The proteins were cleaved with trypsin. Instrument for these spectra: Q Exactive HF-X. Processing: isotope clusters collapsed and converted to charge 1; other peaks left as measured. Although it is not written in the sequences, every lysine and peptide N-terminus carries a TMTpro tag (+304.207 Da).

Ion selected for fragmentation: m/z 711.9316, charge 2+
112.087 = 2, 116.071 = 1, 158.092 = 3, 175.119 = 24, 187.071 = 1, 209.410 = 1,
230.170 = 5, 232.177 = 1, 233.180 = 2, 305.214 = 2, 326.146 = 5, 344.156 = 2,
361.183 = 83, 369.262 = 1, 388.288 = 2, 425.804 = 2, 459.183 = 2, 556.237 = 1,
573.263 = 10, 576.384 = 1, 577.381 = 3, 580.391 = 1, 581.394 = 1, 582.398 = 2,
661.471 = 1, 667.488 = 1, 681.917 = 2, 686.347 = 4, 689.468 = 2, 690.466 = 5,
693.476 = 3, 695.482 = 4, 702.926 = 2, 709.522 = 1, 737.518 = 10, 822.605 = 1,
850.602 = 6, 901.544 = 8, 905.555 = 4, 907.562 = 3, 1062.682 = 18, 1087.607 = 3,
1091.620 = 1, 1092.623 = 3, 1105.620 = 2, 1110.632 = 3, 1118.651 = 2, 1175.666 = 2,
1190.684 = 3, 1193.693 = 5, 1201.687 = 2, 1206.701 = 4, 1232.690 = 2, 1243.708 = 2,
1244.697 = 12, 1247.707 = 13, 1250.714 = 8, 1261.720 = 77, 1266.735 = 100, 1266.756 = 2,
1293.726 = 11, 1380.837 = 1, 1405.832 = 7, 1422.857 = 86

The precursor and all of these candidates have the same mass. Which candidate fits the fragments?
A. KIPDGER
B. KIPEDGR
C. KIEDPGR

Answer: A
Matched b and y ions by option: 7 for A, 5 for B and 5 for C.

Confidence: 90%
Identified fragments: [(112.087, "imm(R-NH3)"), (158.092, "y1-NH3"), (175.119, "y1"), (305.214, "tag ion"), (344.156, "y3-NH3"), (361.183, "y3"), (459.183, "y4-NH3"), (556.237, "y5-NH3"), (573.263, "y5"), (686.347, "y6"), (702.926, "p-H2O++"), (709.522, "a1"), (737.518, "b1"), (822.605, "a2"), (850.602, "b2"), (1062.682, "b4"), (1422.857, "p")]